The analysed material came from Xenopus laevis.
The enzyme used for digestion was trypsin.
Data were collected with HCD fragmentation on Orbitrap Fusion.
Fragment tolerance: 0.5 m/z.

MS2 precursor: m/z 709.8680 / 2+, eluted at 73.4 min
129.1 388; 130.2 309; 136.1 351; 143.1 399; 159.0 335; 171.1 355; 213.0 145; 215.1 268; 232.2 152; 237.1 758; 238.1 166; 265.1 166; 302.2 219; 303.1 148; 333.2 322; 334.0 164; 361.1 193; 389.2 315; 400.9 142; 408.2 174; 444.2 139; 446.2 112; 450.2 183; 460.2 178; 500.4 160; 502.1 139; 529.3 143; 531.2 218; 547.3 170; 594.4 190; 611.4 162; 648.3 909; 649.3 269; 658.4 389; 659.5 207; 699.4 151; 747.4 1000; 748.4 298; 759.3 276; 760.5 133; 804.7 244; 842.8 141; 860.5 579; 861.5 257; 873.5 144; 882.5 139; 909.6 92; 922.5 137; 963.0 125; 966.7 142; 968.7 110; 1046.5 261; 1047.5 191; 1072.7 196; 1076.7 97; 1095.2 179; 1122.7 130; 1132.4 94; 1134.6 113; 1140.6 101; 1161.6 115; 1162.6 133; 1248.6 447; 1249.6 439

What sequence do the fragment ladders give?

Converting the precursor at m/z 709.8680 (2+) to neutral mass gives 1417.721 Da.

The y series is read from the C-terminus and starts from water plus a proton (19.018):
y2 232.2: +213.2 = a gap that may be G + R, or N + V (this step gives no order)
y3 361.1: +128.9 = E
y4 460.2: +99.1 = V
y5 547.3: +87.1 = S
y6 648.3: +101.0 = T
y7 747.4: +99.1 = V
y8 860.5: +113.1 = L/I
y9 1046.5: +186.0 = W
y10 1161.6: +115.1 = D
y11 1248.6: +87.0 = S
Remainder from the last y ion to MH+: 170.1 = a gap that may be A + V, or G + L/I (this step gives no order)

Partial sequence: [170.1]SDWLVTSVE[213.2]. L stands for leucine or isoleucine, which have the same mass.

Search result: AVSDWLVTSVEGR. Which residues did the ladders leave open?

170.1 = AV (calculated 170.106)
213.2 = GR (calculated 213.123)
Peptide mass: 1417.720 Da (calculated).

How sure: 0.99
Fragment annotation: 143.1 a2, 159.0 Imm-W, 171.1 b2, 215.1 y2-NH3, 232.2 y2, 361.1 y3, 460.2 y4, 531.2 a5, 547.3 y5, 648.3 y6, 649.3 y6 iso1, 747.4 y7, 748.4 y7 iso1, 860.5 y8, 861.5 y8 iso1, 1046.5 y9, 1047.5 y9 iso1, 1161.6 y10, 1248.6 y11, 1249.6 y11 iso1